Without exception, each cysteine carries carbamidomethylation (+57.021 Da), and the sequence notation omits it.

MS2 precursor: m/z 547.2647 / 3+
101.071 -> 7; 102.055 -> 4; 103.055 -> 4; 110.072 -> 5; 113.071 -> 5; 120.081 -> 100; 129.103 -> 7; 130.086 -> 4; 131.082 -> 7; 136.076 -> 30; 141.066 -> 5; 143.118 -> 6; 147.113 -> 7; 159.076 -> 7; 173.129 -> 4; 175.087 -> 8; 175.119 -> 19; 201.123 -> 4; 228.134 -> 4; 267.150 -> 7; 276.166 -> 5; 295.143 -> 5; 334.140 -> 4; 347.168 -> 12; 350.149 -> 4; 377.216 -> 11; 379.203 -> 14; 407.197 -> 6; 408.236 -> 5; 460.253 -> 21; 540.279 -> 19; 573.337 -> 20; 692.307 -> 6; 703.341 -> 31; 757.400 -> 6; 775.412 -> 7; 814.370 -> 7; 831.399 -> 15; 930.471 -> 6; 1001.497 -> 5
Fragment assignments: 175.119 y1 +R | 276.166 y2 +T | 377.216 y3 +T | 540.279 y4 +Y | 703.341 y5 +Y | 831.399 y6 +Q | 930.471 y7 +V | 1001.497 y8 +A | 159.076 b2 +GT | 814.370 y6-NH3 | 407.197 y6-H2O++ | 141.066 b2-H2O | 692.307 b7-H2O | 131.082 a2 | 228.134 internal VQ | 267.150 internal FF-CO | 295.143 internal FF | 334.140 internal ADF | 101.071 immonium Q | 120.081 immonium F | 136.076 immonium Y
Sequence: GTADFFAVQYYTTR, probability 99%
Elemental formula: C76H106N18O23 | Precursor error: +2.7 ppm | Matched intensity: 68% | Bond coverage: 9 of 13 | Protein: Cytosolic beta-glucosidase (GBA3, Q9H227) | Position in protein: 299-312 | Organism: Homo sapiens

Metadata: Origin (species): Homo sapiens. The sample: method: Q Exactive, LC-MS/MS. The proteins were cleaved with trypsin. The technique used to fragment the peptides was HCD.